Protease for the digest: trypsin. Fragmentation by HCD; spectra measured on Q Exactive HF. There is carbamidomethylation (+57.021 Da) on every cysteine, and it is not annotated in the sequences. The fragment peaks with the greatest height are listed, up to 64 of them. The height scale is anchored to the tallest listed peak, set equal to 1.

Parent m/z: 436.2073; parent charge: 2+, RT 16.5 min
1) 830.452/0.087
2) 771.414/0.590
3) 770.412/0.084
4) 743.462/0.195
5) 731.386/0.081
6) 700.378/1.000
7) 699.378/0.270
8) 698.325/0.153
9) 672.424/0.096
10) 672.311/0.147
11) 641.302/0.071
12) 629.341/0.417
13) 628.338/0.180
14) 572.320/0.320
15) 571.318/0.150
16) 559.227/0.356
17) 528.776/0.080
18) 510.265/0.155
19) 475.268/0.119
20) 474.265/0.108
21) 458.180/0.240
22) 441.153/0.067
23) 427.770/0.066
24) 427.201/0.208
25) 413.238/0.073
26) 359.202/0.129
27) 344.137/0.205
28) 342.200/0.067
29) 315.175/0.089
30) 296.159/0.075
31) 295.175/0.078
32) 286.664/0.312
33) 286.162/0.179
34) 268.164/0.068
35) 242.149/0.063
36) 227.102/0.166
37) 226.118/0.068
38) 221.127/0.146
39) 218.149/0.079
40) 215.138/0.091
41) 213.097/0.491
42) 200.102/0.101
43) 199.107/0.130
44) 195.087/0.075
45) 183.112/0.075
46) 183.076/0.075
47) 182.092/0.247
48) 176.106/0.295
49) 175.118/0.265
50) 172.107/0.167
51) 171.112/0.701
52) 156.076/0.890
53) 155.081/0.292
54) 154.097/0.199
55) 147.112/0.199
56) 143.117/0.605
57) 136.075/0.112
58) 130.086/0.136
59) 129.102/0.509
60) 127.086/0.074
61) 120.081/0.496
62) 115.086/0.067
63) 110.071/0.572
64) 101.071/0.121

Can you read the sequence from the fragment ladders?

The 2+ precursor ion, m/z 436.2073, has neutral mass 870.400 Da.

y ladder (C-terminus first), start = water + proton (19.018):
y1 156.076: +137.058 = H
y2 213.097: +57.021 = G
y3 344.137: +131.040 = M
y4 458.180: +114.043 = N
y5 559.227: +101.047 = T
y6 672.311: +113.084 = L/I
What remains between the final y ion and the whole peptide (MH+)? 199.10 = a gap that could be A + Q

Sequence with mass gaps: {199.10}LTNMGH. L = Leu or Ile.

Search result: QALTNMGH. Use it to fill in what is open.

199.10 Da is QA, whose residues add up to 199.096.
Calculated mass 870.402 Da; observed 870.400 Da.

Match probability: 99%
Fragment matches: y1+ 156.076, y2+ 213.097, y3+ 344.137, y4+ 458.180, y5+ 559.227, y6+ 672.311, b2+ 200.102, y2-H2O+ 195.087, y4-NH3+ 441.153, b2-H2O+ 182.092, b2-NH3+ 183.076, b3-H2O+ 295.175, b3-NH3+ 296.159, b5-H2O+ 510.265, b6-H2O+ 641.302, b7-H2O+ 698.325, a1+ 101.071, a2+ 172.107, precursor-H2O++ 427.201, immonium H 110.071